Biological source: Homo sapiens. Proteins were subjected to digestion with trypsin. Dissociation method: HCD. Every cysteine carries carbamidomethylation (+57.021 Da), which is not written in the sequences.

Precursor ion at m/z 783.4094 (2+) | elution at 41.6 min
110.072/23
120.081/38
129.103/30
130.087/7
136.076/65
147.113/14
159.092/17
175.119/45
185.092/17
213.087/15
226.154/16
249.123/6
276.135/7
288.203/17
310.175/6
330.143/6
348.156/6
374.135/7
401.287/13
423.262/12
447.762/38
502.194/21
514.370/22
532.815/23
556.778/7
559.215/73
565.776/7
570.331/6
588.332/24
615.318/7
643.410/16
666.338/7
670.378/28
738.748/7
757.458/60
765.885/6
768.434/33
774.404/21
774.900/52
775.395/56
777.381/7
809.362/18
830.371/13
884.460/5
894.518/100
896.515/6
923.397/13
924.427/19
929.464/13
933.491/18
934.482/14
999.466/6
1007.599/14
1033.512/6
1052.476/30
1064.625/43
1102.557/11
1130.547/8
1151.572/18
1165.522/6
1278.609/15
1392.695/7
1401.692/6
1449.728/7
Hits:
* [-17.0265]-QDFQGLHNELLLR (0.99)
Elemental formula: C70H108N20O21
Calculated mass: 1564.7998 Da
Intensity explained: 62%
From protein: Serine/threonine-protein kinase ATR (ATR, Q13535)
Residues: 1070-1082
Residues whose order the peaks leave open: Q1-D2
What each peak is: 894.518 is y7, 559.215 is b5, 757.458 is y6, 775.395 is prec-NH3++ isotope, 774.900 is prec-NH3++, 175.119 is y1, 1064.625 is y9, 120.081 is imm. F, 447.762 is y7++, 670.378 is y11++, 588.332 is y10-NH3++, 532.815 is y9++, 110.072 is imm. H, 514.370 is y4, 774.404 is prec-H2O++, 502.194 is b4, 809.362 is b7, 288.203 is y2, 643.410 is y5, 1278.609 is b11, 1007.599 is y8, 923.397 is b8, 401.287 is y3, 374.135 is b3, 276.135 is internal-FQ, 1165.522 is b10